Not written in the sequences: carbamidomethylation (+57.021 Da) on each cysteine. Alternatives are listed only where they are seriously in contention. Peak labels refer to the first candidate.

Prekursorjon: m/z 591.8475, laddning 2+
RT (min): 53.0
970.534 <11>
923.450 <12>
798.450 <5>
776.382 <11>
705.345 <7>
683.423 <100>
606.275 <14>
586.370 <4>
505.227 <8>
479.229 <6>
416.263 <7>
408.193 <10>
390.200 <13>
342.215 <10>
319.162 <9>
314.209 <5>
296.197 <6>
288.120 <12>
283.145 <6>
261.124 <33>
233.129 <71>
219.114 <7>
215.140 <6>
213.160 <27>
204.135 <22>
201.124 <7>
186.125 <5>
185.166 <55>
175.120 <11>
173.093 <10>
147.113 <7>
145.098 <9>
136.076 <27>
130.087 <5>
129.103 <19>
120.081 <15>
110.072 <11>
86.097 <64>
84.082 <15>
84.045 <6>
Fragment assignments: y1 = 175.120, y4 = 416.263, y6 = 586.370, y7 = 683.423, y7²⁺ = 342.215, y8 = 798.450, y10 = 970.534, b2 = 213.160, b3 = 314.209, b3-H2O = 296.197, a2 = 185.166, int(TA-CO) = 145.098, int(TA) = 173.093, int(LT) = 215.140, int(TAD) = 288.120, L/I immonium = 86.097
Proposed peptides:
1. VLTADPGIGIAR: firm
Mods: none | Chemical formula: C52H91N15O16 | Monoisotopic mass: 1181.6768 Da | Error: +3.1 ppm | Cleavages seen: 7 of 11 | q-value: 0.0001 | From protein: Urocanate hydratase (hutU, Q1PZ48) | Protein's organism: Kuenenia stuttgartiensis | Precursor neutral mass: 1181.680 Da

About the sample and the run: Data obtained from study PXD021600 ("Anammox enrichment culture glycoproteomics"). Organisms in this study: Candidatus Kuenenia stuttgartensis and Candidatus Brocadia sapporoensis. Bead-beating lysis, TCA precipitation, reduction/alkylation, trypsin digestion, HLB desalting, optional ZIC glycopeptide enrichment or in-gel digestion; nanoLC C18 on Q Exactive Plus, DDA top10 (MS2 17K or 140K resolution). The sample: material: enrichment culture biomass. Cleavage enzyme: trypsin. Peptides were fragmented with HCD.